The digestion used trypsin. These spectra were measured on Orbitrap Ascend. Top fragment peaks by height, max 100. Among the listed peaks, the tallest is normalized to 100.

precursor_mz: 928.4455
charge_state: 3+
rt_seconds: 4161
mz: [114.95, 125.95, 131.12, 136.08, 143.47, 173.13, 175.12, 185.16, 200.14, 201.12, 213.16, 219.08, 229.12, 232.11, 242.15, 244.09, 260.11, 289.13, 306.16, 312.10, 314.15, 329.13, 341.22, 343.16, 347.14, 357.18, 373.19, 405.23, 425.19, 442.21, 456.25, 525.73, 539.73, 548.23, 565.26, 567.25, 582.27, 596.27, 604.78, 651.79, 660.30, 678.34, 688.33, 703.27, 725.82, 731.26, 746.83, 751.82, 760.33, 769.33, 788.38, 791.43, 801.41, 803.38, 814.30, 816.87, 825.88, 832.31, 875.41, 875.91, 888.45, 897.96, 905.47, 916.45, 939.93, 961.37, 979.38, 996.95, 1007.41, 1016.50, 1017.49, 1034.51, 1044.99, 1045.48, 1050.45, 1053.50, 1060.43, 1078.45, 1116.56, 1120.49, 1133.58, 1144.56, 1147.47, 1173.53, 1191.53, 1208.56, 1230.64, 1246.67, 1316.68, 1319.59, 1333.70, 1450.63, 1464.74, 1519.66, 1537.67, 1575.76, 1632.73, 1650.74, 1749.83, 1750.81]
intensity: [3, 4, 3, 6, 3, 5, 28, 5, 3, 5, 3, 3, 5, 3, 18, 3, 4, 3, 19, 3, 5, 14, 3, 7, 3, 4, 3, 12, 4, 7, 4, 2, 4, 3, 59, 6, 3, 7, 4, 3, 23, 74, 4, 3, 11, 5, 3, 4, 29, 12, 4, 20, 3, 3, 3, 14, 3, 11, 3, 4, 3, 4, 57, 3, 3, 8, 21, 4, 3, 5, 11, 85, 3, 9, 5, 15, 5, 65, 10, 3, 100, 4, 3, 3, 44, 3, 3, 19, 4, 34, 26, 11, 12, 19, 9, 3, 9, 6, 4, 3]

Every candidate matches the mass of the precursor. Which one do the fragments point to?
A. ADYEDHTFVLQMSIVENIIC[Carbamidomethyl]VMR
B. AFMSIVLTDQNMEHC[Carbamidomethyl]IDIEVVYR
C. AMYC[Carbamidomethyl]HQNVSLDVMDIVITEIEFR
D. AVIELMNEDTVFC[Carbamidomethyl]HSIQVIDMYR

Candidate A. Matched b and y ions: 31 for A, 1 for B, 1 for C and 1 for D.

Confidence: very high
Annotation: 175.12 -> y(1), 306.16 -> y(2), 405.23 -> y(3), 565.26 -> y(4), 678.34 -> y(5), 791.43 -> y(6), 905.47 -> y(7), 1034.51 -> y(8), 1133.58 -> y(9), 1246.67 -> y(10), 1333.70 -> y(11), 1464.74 -> y(12), 731.26 -> b(6), 832.31 -> b(7), 979.38 -> b(8), 1078.45 -> b(9), 539.73 -> b(9)^2+, 1191.53 -> b(10), 596.27 -> b(10)^2+, 1319.59 -> b(11), 660.30 -> b(11)^2+, 1450.63 -> b(12), 725.82 -> b(12)^2+, 1537.67 -> b(13), 769.33 -> b(13)^2+, 1650.74 -> b(14), 825.88 -> b(14)^2+, 875.41 -> b(15)^2+, 939.93 -> b(16)^2+, 996.95 -> b(17)^2+, 1053.50 -> b(18)^2+, 289.13 -> y(2)-NH3, 548.23 -> y(4)-NH3, 888.45 -> y(7)-NH3, 1016.50 -> y(8)-H2O, 1017.49 -> y(8)-NH3, 1116.56 -> y(9)-NH3, 1575.76 -> y(13)-NH3, 788.38 -> y(13)-NH3^2+, 1144.56 -> y(19)-NH3^2+, 814.30 -> b(7)-H2O, 961.37 -> b(8)-H2O, 1060.43 -> b(9)-H2O, 1173.53 -> b(10)-H2O, 651.79 -> b(11)-NH3^2+, 1519.66 -> b(13)-H2O, 760.33 -> b(13)-H2O^2+, 1632.73 -> b(14)-H2O, 816.87 -> b(14)-H2O^2+, 1044.99 -> b(18)-NH3^2+, 703.27 -> a(6), 1050.45 -> a(9), 173.13 -> SI-CO internal, 185.16 -> VL-CO internal, 201.12 -> SI internal, 213.16 -> VL internal, 219.08 -> MS internal, 229.12 -> VE internal, 232.11 -> QM-CO internal, 242.15 -> LQ internal, 244.09 -> EN internal, 260.11 -> QM internal, 329.13 -> QMS-H2O internal, 341.22 -> VLQ internal, 343.16 -> VEN internal, 347.14 -> QMS internal, 357.18 -> ENI internal, 373.19 -> LQM internal, 456.25 -> IVEN internal, 136.08 -> imm(Y), 875.91 -> b(15)^2+ isotope